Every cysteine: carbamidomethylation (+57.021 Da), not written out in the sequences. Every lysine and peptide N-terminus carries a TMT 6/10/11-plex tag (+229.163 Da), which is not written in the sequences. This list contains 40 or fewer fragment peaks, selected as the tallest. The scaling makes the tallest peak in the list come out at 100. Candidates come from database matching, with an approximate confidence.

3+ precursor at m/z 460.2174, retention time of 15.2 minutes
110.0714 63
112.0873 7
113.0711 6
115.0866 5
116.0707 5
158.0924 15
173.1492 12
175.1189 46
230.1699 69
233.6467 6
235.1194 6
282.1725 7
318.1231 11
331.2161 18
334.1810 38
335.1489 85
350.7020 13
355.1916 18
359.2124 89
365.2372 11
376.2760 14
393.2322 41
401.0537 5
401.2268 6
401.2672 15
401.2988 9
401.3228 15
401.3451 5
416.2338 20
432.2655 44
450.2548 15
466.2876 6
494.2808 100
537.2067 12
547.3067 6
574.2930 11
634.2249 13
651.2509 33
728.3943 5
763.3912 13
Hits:
* YTPHNSDCR	99%
Mods: only the fixed ones
Molecular formula: C54[13C]4H88N17[15N]O19S
Calculated mass: 1377.6298 Da
Backbone bonds with an ion: 6 of 8
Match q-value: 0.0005
Source protein: Caspase recruitment domain-containing protein 19 (Card19, A0A0G2K7J6)
Organism: Rattus norvegicus
Observed mass: 1377.630 Da
Order not fixed by the main ion series: P3-H4, S6-D7
Peak identities: y1 at 175.1189, y2 at 335.1489, y4 at 537.2067, y5 at 651.2509, b1 at 393.2322, b2 at 494.2808, b4 at 728.3943, y1-NH3 at 158.0924, y2-NH3 at 318.1231, y5-NH3 at 634.2249, a1 at 365.2372, a2 at 466.2876, int(PH) at 235.1194, imm(H) at 110.0714, imm(R-NH3) at 112.0873, intact tag at 230.1699

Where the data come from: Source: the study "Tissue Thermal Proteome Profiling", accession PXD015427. Taxon: Rattus norvegicus. Thermal proteome profiling is applied to tissues from animals dosed with the histone deacetylase inhibitor panobinostat, and to whole blood, to map proteome-wide thermal stability and organ-specific target and off-target engagement. Samples heated across a temperature range are multiplexed with TMT10 labels, so each run holds several temperature points. Proteins were cut into peptides with trypsin. Acquired on Q Exactive with HCD.